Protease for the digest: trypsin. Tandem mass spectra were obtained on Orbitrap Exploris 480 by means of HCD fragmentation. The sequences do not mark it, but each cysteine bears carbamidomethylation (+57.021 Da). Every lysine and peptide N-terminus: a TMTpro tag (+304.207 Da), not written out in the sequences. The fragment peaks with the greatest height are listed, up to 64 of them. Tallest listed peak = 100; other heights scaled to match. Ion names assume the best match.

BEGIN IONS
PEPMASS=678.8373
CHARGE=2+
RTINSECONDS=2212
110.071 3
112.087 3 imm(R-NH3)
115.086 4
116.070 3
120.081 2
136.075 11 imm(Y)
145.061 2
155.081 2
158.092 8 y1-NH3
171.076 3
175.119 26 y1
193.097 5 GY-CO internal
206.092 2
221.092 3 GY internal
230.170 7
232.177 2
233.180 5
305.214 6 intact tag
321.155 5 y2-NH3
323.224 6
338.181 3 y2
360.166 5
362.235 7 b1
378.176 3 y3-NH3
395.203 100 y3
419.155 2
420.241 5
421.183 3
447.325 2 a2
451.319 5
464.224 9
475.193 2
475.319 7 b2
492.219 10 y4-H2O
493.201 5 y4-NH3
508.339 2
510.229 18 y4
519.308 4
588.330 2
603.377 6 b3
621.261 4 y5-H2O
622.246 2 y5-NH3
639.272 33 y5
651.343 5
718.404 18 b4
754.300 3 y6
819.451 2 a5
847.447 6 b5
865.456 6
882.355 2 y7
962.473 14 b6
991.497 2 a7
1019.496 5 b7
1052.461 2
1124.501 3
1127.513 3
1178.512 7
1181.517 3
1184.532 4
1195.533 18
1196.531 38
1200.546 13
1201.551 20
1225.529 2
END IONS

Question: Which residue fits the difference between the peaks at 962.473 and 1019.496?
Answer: The residue mass of glycine (G) is 57.021, which matches the gap of 57.023.

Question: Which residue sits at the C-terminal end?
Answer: Arginine, R.

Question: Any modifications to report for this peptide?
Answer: None.

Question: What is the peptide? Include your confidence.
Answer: GLQDEDGYR
Assignment confidence: 0.99
Other possibilities: -